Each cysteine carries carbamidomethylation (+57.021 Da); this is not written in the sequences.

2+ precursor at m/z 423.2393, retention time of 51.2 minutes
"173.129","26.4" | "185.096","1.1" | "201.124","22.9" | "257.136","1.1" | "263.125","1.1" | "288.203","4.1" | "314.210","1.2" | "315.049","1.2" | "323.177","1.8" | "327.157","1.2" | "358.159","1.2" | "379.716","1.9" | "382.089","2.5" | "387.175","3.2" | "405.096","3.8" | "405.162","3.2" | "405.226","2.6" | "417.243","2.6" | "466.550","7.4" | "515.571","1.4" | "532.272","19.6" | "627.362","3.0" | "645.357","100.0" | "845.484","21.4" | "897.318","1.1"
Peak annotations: 173.129 a2, 201.124 b2, 288.203 y2, 314.210 b3, 323.177 y5++, 358.159 internal IED, 532.272 y4, 645.357 y5
Best candidate: SLIEDIR (0.15); or SLLDELR (0.15); or SIIDELR (0.15); or SILDELR (0.15)
Neutral mass: 844.464 Da

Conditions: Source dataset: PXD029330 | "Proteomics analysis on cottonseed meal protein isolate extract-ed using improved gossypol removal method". This sample is of Gossypium hirsutum origin. Experimental condition: material: cottonseed meal protein isolate; treatment: gossypol removal (phosphoric acid in ethanol). Proteins were digested with trypsin. The peptides were measured on TripleTOF 6600.